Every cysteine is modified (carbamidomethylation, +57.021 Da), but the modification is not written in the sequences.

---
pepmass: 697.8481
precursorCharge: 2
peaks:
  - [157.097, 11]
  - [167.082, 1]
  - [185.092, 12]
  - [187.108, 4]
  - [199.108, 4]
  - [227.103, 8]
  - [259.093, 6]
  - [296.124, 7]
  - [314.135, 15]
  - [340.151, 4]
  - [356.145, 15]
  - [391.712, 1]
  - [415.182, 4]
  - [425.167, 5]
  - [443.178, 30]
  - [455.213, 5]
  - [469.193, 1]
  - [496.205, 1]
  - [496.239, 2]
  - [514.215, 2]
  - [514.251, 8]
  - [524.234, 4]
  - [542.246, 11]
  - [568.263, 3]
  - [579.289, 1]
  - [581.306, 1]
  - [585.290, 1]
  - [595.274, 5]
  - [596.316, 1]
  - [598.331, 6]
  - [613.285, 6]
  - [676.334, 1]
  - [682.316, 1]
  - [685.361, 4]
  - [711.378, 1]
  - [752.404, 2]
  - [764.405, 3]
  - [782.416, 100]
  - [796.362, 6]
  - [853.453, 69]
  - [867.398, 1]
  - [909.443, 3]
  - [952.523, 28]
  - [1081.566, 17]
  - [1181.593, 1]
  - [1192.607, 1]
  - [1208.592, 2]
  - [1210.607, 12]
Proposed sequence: SPEEVAPSPRASPA (confident)
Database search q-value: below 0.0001
Fragment ions: 157.10 = a2, 167.08 = b2-H2O, 185.09 = b2, 187.11 = y2, 199.11 = int. PE-CO, 227.10 = int. PE, 259.09 = int. EE, 296.12 = b3-H2O, 314.14 = b3, 356.15 = int. PEE, 391.71 = y8 2+, 415.18 = a4, 425.17 = b4-H2O, 443.18 = b4, 455.21 = int. PEEV, 514.25 = a5, 524.23 = b5-H2O, 542.25 = b5, 581.31 = y6-NH3, 585.29 = a6, 595.27 = b6-H2O, 596.32 = int. PSPRAS, 598.33 = y6, 613.29 = b6, 685.36 = y7, 764.41 = y8-H2O, 782.42 = y8, 853.45 = y9, 952.52 = y10, 1081.57 = y11, 1192.61 = y12-H2O, 1208.59 = b12, 1210.61 = y12

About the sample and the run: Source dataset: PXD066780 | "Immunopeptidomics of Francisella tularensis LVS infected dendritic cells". Protease treatment was omitted before the peptides were measured. The data come from Q Exactive.